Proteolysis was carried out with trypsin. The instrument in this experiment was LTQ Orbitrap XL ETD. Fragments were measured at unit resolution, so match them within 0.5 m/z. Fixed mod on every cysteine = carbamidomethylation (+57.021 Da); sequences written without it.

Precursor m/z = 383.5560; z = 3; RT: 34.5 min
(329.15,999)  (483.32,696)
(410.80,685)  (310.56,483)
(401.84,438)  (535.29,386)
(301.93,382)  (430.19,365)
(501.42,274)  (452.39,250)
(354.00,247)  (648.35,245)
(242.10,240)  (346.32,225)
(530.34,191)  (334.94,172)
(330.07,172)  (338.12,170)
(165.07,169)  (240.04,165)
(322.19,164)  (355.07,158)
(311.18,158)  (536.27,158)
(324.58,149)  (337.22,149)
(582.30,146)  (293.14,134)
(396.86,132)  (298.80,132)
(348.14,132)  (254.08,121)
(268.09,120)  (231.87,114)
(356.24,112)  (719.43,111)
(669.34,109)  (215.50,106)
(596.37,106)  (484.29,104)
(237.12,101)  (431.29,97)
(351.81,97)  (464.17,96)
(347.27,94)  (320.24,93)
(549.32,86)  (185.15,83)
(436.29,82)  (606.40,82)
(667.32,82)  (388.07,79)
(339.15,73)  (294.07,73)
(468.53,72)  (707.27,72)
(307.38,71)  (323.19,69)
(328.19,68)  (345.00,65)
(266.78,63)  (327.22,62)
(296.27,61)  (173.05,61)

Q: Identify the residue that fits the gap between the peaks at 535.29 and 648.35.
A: The separation is 113.06, consistent with leucine or isoleucine (L/I) at residue mass 113.08.

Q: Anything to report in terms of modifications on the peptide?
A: No.

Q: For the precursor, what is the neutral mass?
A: Take the m/z, subtract 1.00728, multiply what remains by 3, and you get 1147.646 Da.

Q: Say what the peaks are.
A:
| m/z | ion |
|---|---|
| 329.15 | y(3) |
| 430.19 | y(4) |
| 464.17 | b(5) |
| 535.29 | b(6) |
| 268.09 | b(6)++ |
| 648.35 | b(7) |
| 324.58 | b(7)++ |
| 719.43 | b(8) |
| 410.80 | b(9)++ |
| 311.18 | y(3)-H2O |
| 401.84 | b(9)-H2O++ |
| 431.29 | y(4) M+1 |
| 536.27 | b(6) M+1 |

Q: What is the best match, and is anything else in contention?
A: AGVHVAIATPGR
ID confidence: high